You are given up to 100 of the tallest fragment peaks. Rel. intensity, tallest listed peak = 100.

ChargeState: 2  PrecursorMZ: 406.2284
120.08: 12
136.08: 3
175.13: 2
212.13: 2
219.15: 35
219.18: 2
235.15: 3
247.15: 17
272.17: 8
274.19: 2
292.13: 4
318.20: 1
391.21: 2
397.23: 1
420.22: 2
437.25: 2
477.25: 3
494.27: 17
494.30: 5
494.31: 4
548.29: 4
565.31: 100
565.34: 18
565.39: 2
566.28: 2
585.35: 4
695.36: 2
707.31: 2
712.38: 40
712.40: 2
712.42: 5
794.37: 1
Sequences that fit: {"VFAGYVR": 0.99}
Theoretical neutral mass: 810.4388 Da
Mass error: +4.2 ppm
Matched intensity: 74%
Backbone bonds with an ion: 5 of 6
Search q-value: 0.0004
Neutral mass: 810.442 Da
Order not shown by the fragments: V6-R7
Peak annotations: [(219.15, "a2"), (247.15, "b2"), (274.19, "y2"), (292.13, "int(AGY)"), (397.23, "precursor-H2O 2+"), (420.22, "y3-NH3"), (437.25, "y3"), (477.25, "y4-NH3"), (494.27, "y4"), (548.29, "y5-NH3"), (565.31, "y5"), (695.36, "y6-NH3"), (712.38, "y6")]

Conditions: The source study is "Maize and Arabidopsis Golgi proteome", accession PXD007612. Organisms in this study: Arabidopsis thaliana and Zea mays. Protease: trypsin. Analysis was carried out on TripleTOF 5600.